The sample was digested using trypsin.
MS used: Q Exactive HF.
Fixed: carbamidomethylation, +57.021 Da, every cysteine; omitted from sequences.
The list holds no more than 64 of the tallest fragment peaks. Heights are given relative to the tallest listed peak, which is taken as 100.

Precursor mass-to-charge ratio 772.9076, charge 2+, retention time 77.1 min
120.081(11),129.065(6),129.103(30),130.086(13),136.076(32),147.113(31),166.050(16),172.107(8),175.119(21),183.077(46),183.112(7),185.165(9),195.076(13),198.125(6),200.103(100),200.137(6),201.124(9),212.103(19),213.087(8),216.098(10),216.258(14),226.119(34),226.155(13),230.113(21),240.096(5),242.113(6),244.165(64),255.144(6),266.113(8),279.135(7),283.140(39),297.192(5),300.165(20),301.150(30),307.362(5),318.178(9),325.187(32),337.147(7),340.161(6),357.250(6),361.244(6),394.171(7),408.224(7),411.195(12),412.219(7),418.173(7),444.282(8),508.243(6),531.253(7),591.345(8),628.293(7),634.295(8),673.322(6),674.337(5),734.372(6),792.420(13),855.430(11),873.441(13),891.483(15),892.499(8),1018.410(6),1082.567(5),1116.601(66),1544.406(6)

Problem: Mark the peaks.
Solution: 147.113 y1 +K, 244.165 y2 +P, 357.250 y3 +L, 444.282 y4 +S, 591.345 y5 +F, 792.420 y7 +SN, 891.483 y8 +V, 1116.601 y10 +PQ, 200.103 b2 +AQ, 301.150 b3 +T, 129.103 y1-H2O, 130.086 y1-NH3, 226.155 y2-H2O, 183.077 b2-NH3, 283.140 b3-H2O, 411.195 b4-H2O, 172.107 a2, 183.112 int. SL-H2O, 198.125 int. QP-CO, 201.124 int. SL, 212.103 int. QT-H2O, 226.119 int. QP, 230.113 int. QT, 325.187 int. PQV, 412.219 int. PQVS, 120.081 imm. F

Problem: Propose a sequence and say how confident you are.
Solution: AQTQPQVSNFSLPK, almost certain, 99%

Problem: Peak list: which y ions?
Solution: y1, y2, y3, y4, y5, y7, y8 and y10.

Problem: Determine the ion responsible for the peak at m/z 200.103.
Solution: At m/z 200.103: b2, corresponding to the first 2 residues (AQ), charge 1+.

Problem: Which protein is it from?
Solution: Protein transport protein sec31 (sec31, Q4X0M4), residues 357 to 370.

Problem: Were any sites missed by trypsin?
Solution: Count: 0.